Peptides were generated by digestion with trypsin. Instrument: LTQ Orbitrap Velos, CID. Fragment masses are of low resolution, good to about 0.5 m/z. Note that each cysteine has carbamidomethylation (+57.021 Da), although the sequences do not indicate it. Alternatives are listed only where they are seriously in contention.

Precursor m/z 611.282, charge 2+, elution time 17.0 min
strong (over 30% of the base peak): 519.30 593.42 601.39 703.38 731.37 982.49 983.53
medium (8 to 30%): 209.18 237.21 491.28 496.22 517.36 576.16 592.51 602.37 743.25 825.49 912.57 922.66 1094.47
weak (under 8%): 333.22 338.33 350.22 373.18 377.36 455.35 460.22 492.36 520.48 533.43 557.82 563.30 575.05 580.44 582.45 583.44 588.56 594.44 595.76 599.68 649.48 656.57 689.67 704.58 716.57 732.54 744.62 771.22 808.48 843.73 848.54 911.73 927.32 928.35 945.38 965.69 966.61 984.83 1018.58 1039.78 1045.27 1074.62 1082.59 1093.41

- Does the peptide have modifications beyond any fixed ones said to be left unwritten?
  No modification to report.

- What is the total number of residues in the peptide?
  A total of 11 residues.

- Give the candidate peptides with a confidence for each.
  KSCDPDPAFGK
Estimated confidence: 95%

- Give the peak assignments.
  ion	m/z
y5	519.30
y7 +PD	731.37
y10 +SCD	1093.41
b4	491.28
b6 +PD	703.38
b9 +PAF	1018.58
y3-H2O	333.22
b4 13C	492.36
y5 13C	520.48
b6 13C	704.58
y7 13C	732.54

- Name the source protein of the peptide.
  Crh-like protein (BN1708_003385, A0A0G4LG79), residues 28 to 38 (not unique: other genes encoding it, 3).

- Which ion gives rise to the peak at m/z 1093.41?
  The peak at m/z 1093.41 is the ion y10, which here means the last 10 residues (SCDPDPAFGK), charge 1+.